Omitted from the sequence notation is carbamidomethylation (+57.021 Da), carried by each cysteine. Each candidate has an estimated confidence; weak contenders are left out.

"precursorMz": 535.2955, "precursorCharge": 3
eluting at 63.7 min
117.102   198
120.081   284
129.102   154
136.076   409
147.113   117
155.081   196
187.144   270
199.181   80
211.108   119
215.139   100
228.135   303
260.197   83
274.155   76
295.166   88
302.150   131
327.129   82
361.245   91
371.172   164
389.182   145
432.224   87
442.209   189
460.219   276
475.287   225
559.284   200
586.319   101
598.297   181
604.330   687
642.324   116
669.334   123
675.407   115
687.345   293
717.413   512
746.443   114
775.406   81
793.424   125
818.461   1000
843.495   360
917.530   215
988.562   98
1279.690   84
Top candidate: VQPGFSAVTIENTLK
How sure: very strong, 99%
Monoisotopic mass: 1602.8617 Da; Precursor mass error: +1.8 ppm; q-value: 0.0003; Measured neutral mass: 1602.865 Da
Fragment annotation:
ion	m/z
y1	147.113
y2	260.197
y3	361.245
y4	475.287
y5	604.330
y6	717.413
y7	818.461
y8	917.530
y9	988.562
y12	1279.690
b2	228.135
b7	687.345
y1-H2O	129.102
y5-H2O	586.319
b2-NH3	211.108
b6-H2O	598.297
b7-H2O	669.334
int PG	155.081
int TI-CO	187.144
int TI	215.139
int PGF	302.150
int PGFS	389.182
int PGFSA	460.219
int PGFSAV	559.284
imm. F	120.081

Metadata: The sample was digested using trypsin. Run on Orbitrap Exploris 480.